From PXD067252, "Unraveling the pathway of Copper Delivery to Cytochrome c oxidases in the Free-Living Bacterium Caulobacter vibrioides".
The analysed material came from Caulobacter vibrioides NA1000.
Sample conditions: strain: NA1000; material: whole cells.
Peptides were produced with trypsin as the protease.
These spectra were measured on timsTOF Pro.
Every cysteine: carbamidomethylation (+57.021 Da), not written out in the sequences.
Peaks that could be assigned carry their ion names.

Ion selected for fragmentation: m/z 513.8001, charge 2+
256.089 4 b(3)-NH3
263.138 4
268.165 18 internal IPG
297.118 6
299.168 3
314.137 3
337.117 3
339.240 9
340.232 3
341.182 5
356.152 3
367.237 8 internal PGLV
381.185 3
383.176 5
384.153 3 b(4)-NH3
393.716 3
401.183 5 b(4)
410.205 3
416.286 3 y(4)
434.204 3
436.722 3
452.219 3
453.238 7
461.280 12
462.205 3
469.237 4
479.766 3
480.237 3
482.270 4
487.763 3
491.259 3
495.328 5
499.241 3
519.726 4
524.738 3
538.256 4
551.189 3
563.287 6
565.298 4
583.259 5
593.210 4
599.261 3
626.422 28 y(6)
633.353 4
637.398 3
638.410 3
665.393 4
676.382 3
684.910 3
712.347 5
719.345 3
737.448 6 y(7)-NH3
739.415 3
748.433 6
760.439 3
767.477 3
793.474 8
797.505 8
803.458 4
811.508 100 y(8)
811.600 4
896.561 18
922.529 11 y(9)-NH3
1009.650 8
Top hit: SQGQIPGLVK 35%